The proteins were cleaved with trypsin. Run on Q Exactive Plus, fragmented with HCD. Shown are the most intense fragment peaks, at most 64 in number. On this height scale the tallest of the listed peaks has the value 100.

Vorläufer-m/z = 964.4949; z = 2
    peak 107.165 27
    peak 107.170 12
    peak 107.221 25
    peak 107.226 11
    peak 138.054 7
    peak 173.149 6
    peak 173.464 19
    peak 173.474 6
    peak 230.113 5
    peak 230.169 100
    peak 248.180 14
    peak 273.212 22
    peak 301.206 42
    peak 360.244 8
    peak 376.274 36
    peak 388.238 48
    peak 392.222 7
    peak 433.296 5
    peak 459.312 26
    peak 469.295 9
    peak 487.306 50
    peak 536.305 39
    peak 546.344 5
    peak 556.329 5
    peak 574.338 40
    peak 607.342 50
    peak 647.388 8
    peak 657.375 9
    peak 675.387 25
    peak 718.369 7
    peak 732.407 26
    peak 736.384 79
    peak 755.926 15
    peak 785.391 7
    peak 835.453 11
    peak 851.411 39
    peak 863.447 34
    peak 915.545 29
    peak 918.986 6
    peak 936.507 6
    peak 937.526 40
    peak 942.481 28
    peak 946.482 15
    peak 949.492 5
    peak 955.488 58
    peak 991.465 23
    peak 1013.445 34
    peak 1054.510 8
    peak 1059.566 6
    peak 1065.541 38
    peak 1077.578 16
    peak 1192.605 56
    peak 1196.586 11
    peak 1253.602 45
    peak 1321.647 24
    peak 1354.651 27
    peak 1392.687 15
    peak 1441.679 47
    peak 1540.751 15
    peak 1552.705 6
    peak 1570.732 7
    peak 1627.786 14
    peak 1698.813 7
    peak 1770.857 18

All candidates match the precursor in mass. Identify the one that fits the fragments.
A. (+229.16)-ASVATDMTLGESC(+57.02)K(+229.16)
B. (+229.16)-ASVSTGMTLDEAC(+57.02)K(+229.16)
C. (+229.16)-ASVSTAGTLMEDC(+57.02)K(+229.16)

Answer: B ((+229.16)-ASVSTGMTLDEAC(+57.02)K(+229.16)). b and y ions matched in the spectrum: 10 for A, 24 for B and 14 for C.

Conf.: 0.99
Peak identities:
- y1, 376.274
- y2, 536.305
- y3, 607.342
- y4, 736.384
- y5, 851.411
- y7, 1065.541
- y8, 1196.586
- y9, 1253.602
- y10, 1354.651
- y11, 1441.679
- y12, 1540.751
- y13, 1627.786
- b1, 301.206
- b2, 388.238
- b3, 487.306
- b4, 574.338
- b5, 675.387
- b6, 732.407
- b7, 863.447
- b9, 1077.578
- b10, 1192.605
- b11, 1321.647
- b12, 1392.687
- b13, 1552.705
- y4-H2O, 718.369
- b3-H2O, 469.295
- b4-H2O, 556.329
- b5-H2O, 657.375
- b8-H2O, 946.482
- b9-H2O, 1059.566
- a1, 273.212
- a2, 360.244
- a3, 459.312
- a4, 546.344
- a5, 647.388
- a7, 835.453
- precursor-H2O^2, 955.488
- intact tag, 230.169